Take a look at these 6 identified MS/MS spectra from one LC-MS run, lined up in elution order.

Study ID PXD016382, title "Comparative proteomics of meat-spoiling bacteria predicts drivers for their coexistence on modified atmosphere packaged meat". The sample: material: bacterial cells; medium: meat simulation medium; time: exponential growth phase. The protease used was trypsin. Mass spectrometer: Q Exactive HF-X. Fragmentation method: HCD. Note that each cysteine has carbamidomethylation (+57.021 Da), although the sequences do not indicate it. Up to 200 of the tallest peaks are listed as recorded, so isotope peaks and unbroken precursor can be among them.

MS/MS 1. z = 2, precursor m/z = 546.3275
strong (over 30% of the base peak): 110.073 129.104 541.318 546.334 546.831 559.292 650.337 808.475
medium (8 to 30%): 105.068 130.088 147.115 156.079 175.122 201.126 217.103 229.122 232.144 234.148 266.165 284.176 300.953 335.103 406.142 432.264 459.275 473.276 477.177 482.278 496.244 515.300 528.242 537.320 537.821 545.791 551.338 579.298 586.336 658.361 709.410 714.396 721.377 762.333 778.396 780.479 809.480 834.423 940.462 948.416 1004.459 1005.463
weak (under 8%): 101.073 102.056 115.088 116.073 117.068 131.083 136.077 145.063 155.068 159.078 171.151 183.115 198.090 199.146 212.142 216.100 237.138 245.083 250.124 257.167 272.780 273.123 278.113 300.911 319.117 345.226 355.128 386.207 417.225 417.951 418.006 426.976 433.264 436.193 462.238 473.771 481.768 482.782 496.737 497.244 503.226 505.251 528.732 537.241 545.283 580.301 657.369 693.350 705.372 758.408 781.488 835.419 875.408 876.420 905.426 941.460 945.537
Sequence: GIVRDPAVHK (confidence 0.90)
Calculated mass: 1090.6247 Da | Error: +14.4 ppm | Share of listed intensity explained: 29%
Interpreted peaks:
147.115 y1
284.176 y2
551.338 y5
541.318 b5
709.410 b7
808.475 b8
945.537 b9
473.276 b9 2+
129.104 y1-H2O
130.088 y1-NH3
266.165 y2-H2O
780.479 a8
537.320 precursor-H2O 2+
110.073 imm. H
537.821 precursor-H2O 2+ M+1
781.488 a8 M+1
809.480 b8 M+1
Probable co-eluting peptide: ASNYVPNNSK (2+, m/z 547.28): b2 159.078, y2 234.148, b3 273.123, y4 462.238, y5 559.292, y6 658.361

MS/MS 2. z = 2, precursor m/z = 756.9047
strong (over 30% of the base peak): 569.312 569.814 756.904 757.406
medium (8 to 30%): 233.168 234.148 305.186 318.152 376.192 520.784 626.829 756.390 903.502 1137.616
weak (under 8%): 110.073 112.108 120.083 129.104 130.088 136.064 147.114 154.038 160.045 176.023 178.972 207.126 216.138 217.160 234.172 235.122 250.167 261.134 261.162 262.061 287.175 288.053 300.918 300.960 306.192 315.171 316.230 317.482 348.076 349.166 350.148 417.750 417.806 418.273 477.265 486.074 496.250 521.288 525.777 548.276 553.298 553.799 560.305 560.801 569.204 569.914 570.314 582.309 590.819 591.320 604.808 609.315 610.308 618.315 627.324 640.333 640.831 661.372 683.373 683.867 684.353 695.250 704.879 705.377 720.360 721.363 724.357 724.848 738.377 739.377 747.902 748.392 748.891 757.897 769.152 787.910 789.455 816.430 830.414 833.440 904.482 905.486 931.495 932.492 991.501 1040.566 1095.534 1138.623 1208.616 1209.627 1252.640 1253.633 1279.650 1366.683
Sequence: FIDPHNKNEIASK (confidence 0.99)
Calculated mass: 1511.7732 Da | Error: +14.3 ppm | Share of listed intensity explained: 77%
Interpreted peaks:
147.114 y1
234.148 y2
305.186 y3
418.273 y4
661.372 y6
789.455 y7
903.502 y8
1040.566 y9
520.784 y9 2+
1137.616 y10
569.312 y10 2+
1252.640 y11
626.829 y11 2+
683.373 y12 2+
261.162 b2
376.192 b3
610.308 b5
724.357 b6
1095.534 b9
548.276 b9 2+
1208.616 b10
604.808 b10 2+
1279.650 b11
640.333 b11 2+
1366.683 b12
129.104 y1-H2O
130.088 y1-NH3
216.138 y2-H2O
287.175 y3-H2O
560.305 y10-H2O 2+
618.315 y11-NH3 2+
233.168 a2
582.309 a5
747.902 precursor-H2O 2+
748.392 precursor-NH3 2+
756.904 precursor 2+
207.126 int(PH-CO)
235.122 int(PH)
349.166 int(PHN)
350.148 int(DPH)
477.265 int(PHNK)
110.073 imm. H
120.083 imm. F
234.172 a2 M+1
306.192 y3 M+1
521.288 y9 2+ M+1
569.814 y10 2+ M+1
570.314 y10 2+ M+2
640.831 b11 2+ M+1
748.891 precursor-NH3 2+ M+1
757.406 precursor 2+ M+1
1138.623 y10 M+1
1209.627 b10 M+1
1253.633 y11 M+1

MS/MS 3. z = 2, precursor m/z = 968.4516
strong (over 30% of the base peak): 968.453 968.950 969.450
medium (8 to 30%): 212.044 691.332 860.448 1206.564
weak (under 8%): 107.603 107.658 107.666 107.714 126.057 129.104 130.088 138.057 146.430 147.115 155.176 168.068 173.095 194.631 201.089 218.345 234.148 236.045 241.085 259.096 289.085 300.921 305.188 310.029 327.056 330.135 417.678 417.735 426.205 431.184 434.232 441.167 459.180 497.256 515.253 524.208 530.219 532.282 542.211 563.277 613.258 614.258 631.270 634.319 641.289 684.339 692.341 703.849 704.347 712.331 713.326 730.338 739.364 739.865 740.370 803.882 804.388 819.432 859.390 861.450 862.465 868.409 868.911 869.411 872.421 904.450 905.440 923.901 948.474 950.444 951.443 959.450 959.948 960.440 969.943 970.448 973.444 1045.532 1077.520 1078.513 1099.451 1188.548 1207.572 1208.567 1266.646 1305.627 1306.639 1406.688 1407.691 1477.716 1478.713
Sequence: AEEEATVEEEKGAEEASK (confidence 0.99)
Calculated mass: 1934.8593 Da | Error: +15.2 ppm | Share of listed intensity explained: 77%
Interpreted peaks:
147.115 y1
234.148 y2
305.188 y3
434.232 y4
563.277 y5
634.319 y6
691.332 y7
819.432 y8
948.474 y9
1077.520 y10
1206.564 y11
1305.627 y12
1406.688 y13
703.849 y13 2+
1477.716 y14
739.364 y14 2+
803.882 y15 2+
868.409 y16 2+
201.089 b2
330.135 b3
459.180 b4
530.219 b5
631.270 b6
730.338 b7
129.104 y1-H2O
130.088 y1-NH3
1188.548 y11-H2O
859.390 y16-H2O 2+
441.167 b4-H2O
613.258 b6-H2O
712.331 b7-H2O
1099.451 b10-H2O
173.095 a2
431.184 a4
959.450 precursor-H2O 2+
968.453 precursor 2+
241.085 int(EE-H2O)
259.096 int(EE)
614.258 b6-H2O M+1
692.341 y7 M+1
704.347 y13 2+ M+1
739.865 y14 2+ M+1
740.370 y14 2+ M+2
804.388 y15 2+ M+1
868.911 y16 2+ M+1
869.411 y16 2+ M+2
959.948 precursor-H2O 2+ M+1
968.950 precursor 2+ M+1
969.450 precursor 2+ M+2
969.943 precursor 2+ M+3
1207.572 y11 M+1
1208.567 y11 M+2
1306.639 y12 M+1
1407.691 y13 M+1
1478.713 y14 M+1

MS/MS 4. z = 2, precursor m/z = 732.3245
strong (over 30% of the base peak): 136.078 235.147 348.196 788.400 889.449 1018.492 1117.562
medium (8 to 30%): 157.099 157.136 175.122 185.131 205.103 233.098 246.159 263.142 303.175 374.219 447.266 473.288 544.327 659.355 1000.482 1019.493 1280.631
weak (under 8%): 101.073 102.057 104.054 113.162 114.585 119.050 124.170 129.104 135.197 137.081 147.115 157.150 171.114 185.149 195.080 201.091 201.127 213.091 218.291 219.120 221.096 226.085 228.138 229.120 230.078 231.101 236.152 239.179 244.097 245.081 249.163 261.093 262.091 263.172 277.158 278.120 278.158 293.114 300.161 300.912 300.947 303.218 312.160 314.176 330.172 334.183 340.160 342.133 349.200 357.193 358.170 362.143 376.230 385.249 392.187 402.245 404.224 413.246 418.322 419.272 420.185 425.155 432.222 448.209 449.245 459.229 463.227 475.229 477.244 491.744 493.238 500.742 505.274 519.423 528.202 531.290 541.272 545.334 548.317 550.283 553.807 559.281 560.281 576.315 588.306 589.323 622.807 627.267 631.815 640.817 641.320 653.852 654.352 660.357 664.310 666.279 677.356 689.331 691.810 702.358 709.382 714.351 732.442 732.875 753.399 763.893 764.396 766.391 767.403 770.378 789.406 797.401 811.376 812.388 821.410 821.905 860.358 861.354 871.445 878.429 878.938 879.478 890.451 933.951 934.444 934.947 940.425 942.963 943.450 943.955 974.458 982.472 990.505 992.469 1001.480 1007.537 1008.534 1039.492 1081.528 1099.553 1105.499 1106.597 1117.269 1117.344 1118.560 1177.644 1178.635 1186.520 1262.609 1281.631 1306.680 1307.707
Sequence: YNM[+15.9949]VEFQEEMK (confidence 0.90)
Calculated mass: 1462.6109 Da | Error: +16.1 ppm | Share of listed intensity explained: 12%
Interpreted peaks:
147.115 y1
278.158 y2
664.310 y5
811.376 y6
940.425 y7
1039.492 y8
1186.520 y9
278.120 b2
425.155 b3
129.104 y1-H2O
261.093 b2-NH3
101.073 imm. Q
102.057 imm. E
104.054 imm. M
136.078 imm. Y
137.081 imm. Y M+1
Probable co-eluting peptide: ALYVETEDAVQAR (2+, m/z 732.88): y1 175.122, b2 185.131, y2 246.159, b3 348.196, y3 374.219, b4 447.266, y4 473.288, y5 544.327, b5 576.315, y6 659.355, b6 677.356, y7 788.400, y8 889.449, b9 992.469, y9 1018.492, y10 1117.562, y11 1280.631

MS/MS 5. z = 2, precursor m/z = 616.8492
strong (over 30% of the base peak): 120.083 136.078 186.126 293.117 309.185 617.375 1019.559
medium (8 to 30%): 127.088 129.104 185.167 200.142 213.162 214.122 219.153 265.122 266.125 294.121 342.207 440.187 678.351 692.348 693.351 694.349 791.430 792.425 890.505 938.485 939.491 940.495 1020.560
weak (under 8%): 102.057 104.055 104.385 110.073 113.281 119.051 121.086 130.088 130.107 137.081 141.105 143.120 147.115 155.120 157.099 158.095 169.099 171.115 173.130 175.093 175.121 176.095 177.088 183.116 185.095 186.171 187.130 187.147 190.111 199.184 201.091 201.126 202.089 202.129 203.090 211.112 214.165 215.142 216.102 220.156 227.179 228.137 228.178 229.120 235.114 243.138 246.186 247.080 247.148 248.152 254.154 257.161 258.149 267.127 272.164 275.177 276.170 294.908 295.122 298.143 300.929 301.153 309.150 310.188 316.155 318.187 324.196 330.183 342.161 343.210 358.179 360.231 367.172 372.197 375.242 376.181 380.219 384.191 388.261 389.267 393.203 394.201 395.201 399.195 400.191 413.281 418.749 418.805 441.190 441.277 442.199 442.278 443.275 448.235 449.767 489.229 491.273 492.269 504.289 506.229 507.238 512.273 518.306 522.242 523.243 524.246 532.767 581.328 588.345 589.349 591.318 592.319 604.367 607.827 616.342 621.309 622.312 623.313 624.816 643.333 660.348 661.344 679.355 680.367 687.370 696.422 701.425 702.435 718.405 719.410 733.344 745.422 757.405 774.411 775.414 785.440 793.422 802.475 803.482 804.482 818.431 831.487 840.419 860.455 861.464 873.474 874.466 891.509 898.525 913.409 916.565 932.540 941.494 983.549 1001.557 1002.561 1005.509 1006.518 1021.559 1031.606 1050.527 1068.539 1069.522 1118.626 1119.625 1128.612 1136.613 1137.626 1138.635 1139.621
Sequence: NVSTINLMNVK (confidence 0.90)
Calculated mass: 1231.6595 Da | Error: +19.8 ppm | Share of listed intensity explained: 15%
Interpreted peaks:
147.115 y1
246.186 y2
360.231 y3
491.273 y4
604.367 y5
718.405 y6
831.487 y7
932.540 y8
1019.559 y9
1118.626 y10
214.122 b2
301.153 b3
873.474 b8
129.104 y1-H2O
130.088 y1-NH3
1001.557 y9-H2O
384.191 b4-H2O
1068.539 b10-H2O
186.126 a2
104.055 imm. M
130.107 y1-H2O M+1
187.130 a2 M+1
719.410 y6 M+1
1002.561 y9-H2O M+1
1020.560 y9 M+1
1021.559 y9 M+2
1119.625 y10 M+1
Probable co-eluting peptide: NIMELDELQK (2+, m/z 616.82): b2 228.137, y2 275.177, y3 388.261, y6 745.422, y7 874.466, y8 1005.509

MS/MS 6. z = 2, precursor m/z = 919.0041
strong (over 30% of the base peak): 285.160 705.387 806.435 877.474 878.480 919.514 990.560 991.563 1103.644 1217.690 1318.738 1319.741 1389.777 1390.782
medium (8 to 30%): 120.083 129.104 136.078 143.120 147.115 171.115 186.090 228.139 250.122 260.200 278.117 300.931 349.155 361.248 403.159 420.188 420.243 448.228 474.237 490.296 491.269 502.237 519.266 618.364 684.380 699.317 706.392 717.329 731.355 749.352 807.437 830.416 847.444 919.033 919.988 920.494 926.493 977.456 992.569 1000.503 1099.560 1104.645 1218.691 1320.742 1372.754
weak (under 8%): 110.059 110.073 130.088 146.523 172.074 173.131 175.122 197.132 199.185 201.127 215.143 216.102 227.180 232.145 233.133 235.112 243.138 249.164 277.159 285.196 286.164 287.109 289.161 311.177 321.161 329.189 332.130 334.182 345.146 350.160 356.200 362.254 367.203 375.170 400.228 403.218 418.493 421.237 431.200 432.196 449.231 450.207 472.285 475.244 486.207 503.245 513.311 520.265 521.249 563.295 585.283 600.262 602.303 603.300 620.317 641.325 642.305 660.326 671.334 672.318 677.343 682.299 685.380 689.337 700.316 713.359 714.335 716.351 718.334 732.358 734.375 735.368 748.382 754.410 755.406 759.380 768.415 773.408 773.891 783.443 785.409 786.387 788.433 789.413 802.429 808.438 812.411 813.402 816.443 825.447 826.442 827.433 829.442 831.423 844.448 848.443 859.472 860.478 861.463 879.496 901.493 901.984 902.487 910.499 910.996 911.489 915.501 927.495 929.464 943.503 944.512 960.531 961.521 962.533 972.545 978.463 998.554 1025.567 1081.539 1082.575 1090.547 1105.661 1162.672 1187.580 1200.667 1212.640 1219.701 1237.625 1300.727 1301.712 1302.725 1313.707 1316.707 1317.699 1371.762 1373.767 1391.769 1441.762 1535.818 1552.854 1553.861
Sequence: VANYATNLLATSQETLK (confidence 0.99)
Calculated mass: 1835.9629 Da | Error: +16.7 ppm | Share of listed intensity explained: 65%
Interpreted peaks:
147.115 y1
260.200 y2
361.248 y3
490.296 y4
705.387 y6
806.435 y7
877.474 y8
990.560 y9
1103.644 y10
1217.690 y11
1318.738 y12
1389.777 y13
1552.854 y14
171.115 b2
285.160 b3
448.228 b4
519.266 b5
620.317 b6
847.444 b8
960.531 b9
129.104 y1-H2O
130.088 y1-NH3
472.285 y4-H2O
788.433 y7-H2O
789.413 y7-NH3
972.545 y9-H2O
1200.667 y11-NH3
1300.727 y12-H2O
1301.712 y12-NH3
1371.762 y13-H2O
1372.754 y13-NH3
1535.818 y14-NH3
768.415 y14-NH3 2+
431.200 b4-NH3
502.237 b5-NH3
602.303 b6-H2O
716.351 b7-H2O
717.329 b7-NH3
830.416 b8-NH3
943.503 b9-NH3
143.120 a2
491.269 a5
186.090 int(AN)
197.132 int(TL-H2O)
199.185 int(LL-CO)
215.143 int(TL)
216.102 int(TN)
227.180 int(LL)
228.139 int(NL)
235.112 int(YA)
250.122 int(NY-CO)
278.117 int(NY)
311.177 int(TNL-H2O)
329.189 int(TNL)
345.146 int(SQE)
349.155 int(ANY)
450.207 int(NYAT)
136.078 imm. Y
286.164 b3 M+1
350.160 int(ANY) M+1
362.254 y3 M+1
449.231 b4 M+1
503.245 b5-NH3 M+1
520.265 b5 M+1
706.392 y6 M+1
718.334 b7-NH3 M+1
807.437 y7 M+1
808.438 y7 M+2
831.423 b8-NH3 M+1
848.443 b8 M+1
878.480 y8 M+1
944.512 b9-NH3 M+1
991.563 y9 M+1
992.569 y9 M+2
1104.645 y10 M+1
1218.691 y11 M+1
1219.701 y11 M+2
1302.725 y12-NH3 M+1
1319.741 y12 M+1
1320.742 y12 M+2
1373.767 y13-NH3 M+1
1390.782 y13 M+1
1553.861 y14 M+1